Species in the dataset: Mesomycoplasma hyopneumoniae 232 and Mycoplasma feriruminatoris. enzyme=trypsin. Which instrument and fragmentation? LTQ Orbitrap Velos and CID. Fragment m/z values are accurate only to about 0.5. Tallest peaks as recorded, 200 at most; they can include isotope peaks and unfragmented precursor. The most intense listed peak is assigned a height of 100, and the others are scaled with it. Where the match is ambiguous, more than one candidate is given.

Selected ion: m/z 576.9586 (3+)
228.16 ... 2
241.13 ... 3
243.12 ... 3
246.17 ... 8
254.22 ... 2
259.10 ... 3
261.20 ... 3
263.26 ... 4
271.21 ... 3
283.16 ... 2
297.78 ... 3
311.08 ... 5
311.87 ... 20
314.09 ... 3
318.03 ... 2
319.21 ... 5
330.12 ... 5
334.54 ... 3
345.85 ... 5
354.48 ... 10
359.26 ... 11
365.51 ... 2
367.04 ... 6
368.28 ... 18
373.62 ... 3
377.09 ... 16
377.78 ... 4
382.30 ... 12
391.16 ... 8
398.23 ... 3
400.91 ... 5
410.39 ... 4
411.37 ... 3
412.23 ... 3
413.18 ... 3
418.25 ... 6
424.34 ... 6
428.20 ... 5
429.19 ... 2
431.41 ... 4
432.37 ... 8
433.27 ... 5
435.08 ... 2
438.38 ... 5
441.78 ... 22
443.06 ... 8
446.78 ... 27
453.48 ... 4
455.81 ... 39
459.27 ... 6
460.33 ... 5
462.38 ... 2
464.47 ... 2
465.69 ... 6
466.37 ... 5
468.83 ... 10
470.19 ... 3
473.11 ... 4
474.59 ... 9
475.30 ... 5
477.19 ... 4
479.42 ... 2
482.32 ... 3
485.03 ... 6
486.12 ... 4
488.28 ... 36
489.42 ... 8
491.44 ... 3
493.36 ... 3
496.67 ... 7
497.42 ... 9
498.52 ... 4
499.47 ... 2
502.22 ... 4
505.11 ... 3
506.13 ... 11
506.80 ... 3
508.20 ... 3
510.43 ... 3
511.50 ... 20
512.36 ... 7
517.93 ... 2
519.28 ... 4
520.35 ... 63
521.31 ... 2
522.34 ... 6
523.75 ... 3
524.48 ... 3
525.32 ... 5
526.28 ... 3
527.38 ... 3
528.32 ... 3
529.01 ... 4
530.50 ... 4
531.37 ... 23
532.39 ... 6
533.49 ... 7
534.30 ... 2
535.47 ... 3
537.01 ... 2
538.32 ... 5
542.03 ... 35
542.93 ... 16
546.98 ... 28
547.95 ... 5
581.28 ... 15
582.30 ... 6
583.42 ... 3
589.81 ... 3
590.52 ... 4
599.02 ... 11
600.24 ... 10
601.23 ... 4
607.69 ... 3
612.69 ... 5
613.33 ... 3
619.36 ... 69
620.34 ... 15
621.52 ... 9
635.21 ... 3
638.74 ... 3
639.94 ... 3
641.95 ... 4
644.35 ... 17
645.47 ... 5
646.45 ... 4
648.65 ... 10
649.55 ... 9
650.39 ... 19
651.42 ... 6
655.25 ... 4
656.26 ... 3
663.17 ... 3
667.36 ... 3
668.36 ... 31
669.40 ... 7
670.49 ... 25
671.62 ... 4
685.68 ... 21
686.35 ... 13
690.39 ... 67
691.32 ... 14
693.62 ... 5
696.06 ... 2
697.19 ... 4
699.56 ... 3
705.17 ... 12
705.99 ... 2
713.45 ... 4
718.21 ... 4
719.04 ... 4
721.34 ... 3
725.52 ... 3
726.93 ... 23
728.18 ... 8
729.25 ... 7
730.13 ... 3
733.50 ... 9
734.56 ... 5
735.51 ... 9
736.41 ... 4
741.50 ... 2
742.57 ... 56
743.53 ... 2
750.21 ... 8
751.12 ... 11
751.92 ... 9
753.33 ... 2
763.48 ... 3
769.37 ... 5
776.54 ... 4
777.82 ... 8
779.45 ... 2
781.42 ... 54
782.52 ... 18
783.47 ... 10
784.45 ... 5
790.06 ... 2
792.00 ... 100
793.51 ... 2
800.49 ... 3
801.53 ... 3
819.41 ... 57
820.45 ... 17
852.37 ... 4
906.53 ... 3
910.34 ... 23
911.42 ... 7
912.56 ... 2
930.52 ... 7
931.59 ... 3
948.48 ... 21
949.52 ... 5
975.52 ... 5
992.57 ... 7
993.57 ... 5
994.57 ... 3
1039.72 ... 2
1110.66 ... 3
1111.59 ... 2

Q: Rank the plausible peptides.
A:
#1 NRFYSLEEAMELVK, probability 99%

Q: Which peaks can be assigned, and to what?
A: 246.17 y2 | 271.21 b2 | 359.26 y3 | 391.16 b6++ | 418.25 b3 | 446.78 b7-H2O++ | 455.81 b7++ | 488.28 y4 | 489.42 y4 13C | 520.35 b8++ | 531.37 y9++ | 546.98 b9-H2O++ | 581.28 b4 | 582.30 b4 13C | 619.36 y5 | 620.34 y5 13C | 650.39 b5-H2O | 651.42 b5-H2O 13C | 668.36 b5 | 669.40 b5 13C | 685.68 b11++ | 690.39 y6 | 691.32 y6 13C | 733.50 b12-H2O++ | 742.57 b12++ | 781.42 b6 | 782.52 b6 13C | 792.00 b13++ | 819.41 y7 | 820.45 y7 13C | 948.48 y8 | 949.52 y8 13C

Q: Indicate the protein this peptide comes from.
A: Large ribosomal subunit protein uL1 (rplA, Q600J7, Mesomycoplasma hyopneumoniae), residues 18 to 31.